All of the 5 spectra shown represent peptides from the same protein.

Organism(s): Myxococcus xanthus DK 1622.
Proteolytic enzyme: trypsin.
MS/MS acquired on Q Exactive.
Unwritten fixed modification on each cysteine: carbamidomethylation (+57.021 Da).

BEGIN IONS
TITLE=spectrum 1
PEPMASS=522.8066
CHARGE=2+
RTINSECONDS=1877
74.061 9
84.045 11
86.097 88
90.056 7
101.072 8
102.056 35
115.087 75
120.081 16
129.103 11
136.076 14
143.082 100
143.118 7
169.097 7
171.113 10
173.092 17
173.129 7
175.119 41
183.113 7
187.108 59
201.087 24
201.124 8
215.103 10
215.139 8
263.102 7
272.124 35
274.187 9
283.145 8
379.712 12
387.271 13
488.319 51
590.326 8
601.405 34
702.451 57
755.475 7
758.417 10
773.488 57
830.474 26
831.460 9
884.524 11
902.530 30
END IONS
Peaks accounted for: 175.119 y1, 274.187 y2, 387.271 y3, 488.319 y4, 601.405 y5, 702.451 y6, 773.488 y7, 902.530 y8, 143.082 b2, 272.124 b3, 755.475 y7-H2O, 884.524 y8-H2O, 115.087 a2, 173.092 internal-AT, 201.087 internal-AE, 215.139 internal-TL, 74.061 immonium T, 84.045 immonium E-H2O, 86.097 immonium L/I, 102.056 immonium E
Peptide call: AAEATLTLVR
Confidence: confident, 99%

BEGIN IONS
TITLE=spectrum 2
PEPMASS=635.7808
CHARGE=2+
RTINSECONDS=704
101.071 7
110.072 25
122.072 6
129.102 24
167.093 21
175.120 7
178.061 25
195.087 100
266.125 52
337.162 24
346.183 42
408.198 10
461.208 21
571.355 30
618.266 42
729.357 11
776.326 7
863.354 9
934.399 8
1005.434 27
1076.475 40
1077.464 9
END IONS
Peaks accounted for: 175.120 y1, 346.183 y3, 461.208 y4, 776.326 y6, 863.354 y7, 934.399 y8, 1005.434 y9, 1076.475 y10, 195.087 b2, 266.125 b3, 337.162 b4, 408.198 b5, 167.093 a2, 110.072 immonium H
Peptide call: GHAAASWEDGNR
Confidence: confident, 99%

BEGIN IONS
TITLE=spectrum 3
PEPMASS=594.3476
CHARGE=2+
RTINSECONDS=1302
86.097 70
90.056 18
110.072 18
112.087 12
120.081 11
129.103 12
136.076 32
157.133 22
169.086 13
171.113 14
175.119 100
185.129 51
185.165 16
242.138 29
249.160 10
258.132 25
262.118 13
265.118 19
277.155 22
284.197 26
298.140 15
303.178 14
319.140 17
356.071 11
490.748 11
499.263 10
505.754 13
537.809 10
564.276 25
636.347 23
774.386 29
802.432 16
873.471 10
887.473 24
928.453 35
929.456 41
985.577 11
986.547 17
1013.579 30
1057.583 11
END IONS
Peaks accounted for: 175.119 y1, 564.276 y4, 537.809 y9²⁺, 185.129 b2, 284.197 b3, 1013.579 b9, 774.386 y6-NH3, 887.473 y7-NH3, 986.547 y8-NH3, 1057.583 y9-NH3, 157.133 a2, 985.577 a9, 171.113 internal-AV, 86.097 immonium L/I, 112.087 immonium R-NH3, 136.076 immonium Y
Peptide call: LAVIARPYER
Confidence: confident, 98%

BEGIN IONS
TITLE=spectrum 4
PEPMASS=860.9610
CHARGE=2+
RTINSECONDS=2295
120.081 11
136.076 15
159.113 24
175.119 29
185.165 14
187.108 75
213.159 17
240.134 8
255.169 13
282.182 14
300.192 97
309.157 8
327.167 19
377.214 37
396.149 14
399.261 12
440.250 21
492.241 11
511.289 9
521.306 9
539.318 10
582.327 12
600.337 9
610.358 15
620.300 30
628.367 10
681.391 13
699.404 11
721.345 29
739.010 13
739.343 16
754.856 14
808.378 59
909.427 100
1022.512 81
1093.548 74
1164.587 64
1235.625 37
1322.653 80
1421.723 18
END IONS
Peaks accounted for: 175.119 y1, 377.214 y3, 492.241 y4, 620.300 y6, 721.345 y7, 808.378 y8, 909.427 y9, 1022.512 y10, 1093.548 y11, 1164.587 y12, 1235.625 y13, 1322.653 y14, 1421.723 y15, 187.108 b2, 300.192 b3, 399.261 b4, 628.367 b7, 699.404 b8, 282.182 b3-H2O, 539.318 b6-H2O, 610.358 b7-H2O, 681.391 b8-H2O, 159.113 a2, 185.165 internal-VL-CO, 213.159 internal-VL
Peptide call: SVLVSAAALTSTGADTTR
Confidence: confident, 99%

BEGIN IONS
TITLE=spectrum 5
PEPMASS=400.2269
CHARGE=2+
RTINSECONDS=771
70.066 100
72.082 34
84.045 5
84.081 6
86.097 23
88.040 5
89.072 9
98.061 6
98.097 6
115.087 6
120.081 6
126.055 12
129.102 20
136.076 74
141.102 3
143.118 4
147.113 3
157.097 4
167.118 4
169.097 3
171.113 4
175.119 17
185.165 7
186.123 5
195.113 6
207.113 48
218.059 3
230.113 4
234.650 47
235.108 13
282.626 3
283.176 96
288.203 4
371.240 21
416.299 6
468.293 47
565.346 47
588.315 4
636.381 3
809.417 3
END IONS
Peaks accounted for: 175.119 y1, 371.240 y3, 468.293 y4, 234.650 y4²⁺, 565.346 y5, 283.176 y5²⁺, 636.381 y6, 235.108 b2, 207.113 a2, 141.102 internal-AP-CO, 167.118 internal-PP-CO, 169.097 internal-AP, 195.113 internal-PP, 70.066 immonium P, 72.082 immonium V, 136.076 immonium Y
Peptide call: YAPPPVR
Confidence: confident, 99%

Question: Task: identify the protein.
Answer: TonB-dependent receptor (MXAN_0518, Q1DEY6).

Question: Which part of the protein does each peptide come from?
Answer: AAEATLTLVR (175-184), YAPPPVR (339-345), GHAAASWEDGNR (494-505), SVLVSAAALTSTGADTTR (506-523), LAVIARPYER (717-726).

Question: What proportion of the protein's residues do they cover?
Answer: Residue count: 57 covered of 958 total (6%).